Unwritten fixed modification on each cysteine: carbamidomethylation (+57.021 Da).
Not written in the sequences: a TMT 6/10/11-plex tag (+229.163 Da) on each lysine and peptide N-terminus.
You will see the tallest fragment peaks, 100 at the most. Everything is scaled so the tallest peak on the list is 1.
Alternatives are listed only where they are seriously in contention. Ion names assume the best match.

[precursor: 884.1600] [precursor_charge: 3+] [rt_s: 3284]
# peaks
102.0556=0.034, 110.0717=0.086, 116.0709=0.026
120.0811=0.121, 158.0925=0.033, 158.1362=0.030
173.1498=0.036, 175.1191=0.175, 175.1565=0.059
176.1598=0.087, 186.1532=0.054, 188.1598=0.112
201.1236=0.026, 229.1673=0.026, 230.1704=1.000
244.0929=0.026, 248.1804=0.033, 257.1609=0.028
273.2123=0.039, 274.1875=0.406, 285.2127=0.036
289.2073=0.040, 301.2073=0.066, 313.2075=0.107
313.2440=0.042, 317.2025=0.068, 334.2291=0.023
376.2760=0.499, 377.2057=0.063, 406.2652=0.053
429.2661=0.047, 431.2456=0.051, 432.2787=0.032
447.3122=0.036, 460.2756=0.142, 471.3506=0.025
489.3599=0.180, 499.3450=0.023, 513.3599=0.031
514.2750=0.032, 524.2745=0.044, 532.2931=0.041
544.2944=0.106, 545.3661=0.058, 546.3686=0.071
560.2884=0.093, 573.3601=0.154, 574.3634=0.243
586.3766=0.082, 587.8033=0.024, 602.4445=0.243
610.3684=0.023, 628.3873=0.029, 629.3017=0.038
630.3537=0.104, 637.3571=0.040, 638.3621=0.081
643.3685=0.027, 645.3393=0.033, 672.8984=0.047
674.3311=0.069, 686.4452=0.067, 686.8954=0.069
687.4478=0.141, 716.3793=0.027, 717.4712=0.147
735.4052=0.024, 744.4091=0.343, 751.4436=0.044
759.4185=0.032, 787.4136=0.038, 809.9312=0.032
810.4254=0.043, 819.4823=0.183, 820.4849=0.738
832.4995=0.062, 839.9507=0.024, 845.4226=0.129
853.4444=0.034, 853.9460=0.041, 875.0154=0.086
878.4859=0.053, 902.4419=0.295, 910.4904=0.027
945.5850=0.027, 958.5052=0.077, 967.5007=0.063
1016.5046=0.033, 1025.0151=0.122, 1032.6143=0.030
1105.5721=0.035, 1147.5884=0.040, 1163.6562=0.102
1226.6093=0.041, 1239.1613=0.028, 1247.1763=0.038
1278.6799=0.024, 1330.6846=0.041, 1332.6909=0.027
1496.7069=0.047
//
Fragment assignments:
102.0556,imm E
230.1704,whole tag
289.2073,a1
317.2025,b1
376.2760,y1
431.2456,b2
471.3506,y2-H2O
489.3599,y2
532.2931,a3
560.2884,b3
586.3766,int(LDK)
602.4445,y3
630.3537,b7++
674.3311,b4
686.8954,b8++
717.4712,y4
735.4052,b9-H2O++
744.4091,b9++
759.4185,a5
787.4136,b5
809.9312,b10++
810.4254,b10++ iso1
832.4995,y5
853.4444,b11++
853.9460,b11++ iso1
875.0154,y11++
878.4859,precursor-NH3+++
902.4419,b6
945.5850,y6
967.5007,b13++
1016.5046,b14-NH3++
1025.0151,b14++
1032.6143,y7
1163.6562,y8
1278.6799,y9
Plausible peptides:
1) SNENLDKIDMSLDDIIK (99%)
Modified residues: only the fixed ones | Calculated monoisotopic mass: 2649.4504 Da | Precursor mass error: +2.9 ppm | Backbone bonds with an ion: 16 of 16 | From protein: UAP56-interacting factor (Fyttd1, Q91Z49) | Taxon: Mus musculus | Observed mass: 2649.458 Da | Residues whose order the peaks leave open: none

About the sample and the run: The sample was obtained from Mus musculus. Conditions of this sample: strain: C57BL/6 background; material: tibialis anterior muscle; health: mixed: healthy and Duchenne muscular dystrophy models; multiplexed genotypes: wild type, mdx, mdx52 (3 mice each); fraction: IEF fraction 21. The peptides result from digestion with trypsin. Peptides were fragmented with HCD and the spectra were recorded on Q Exactive.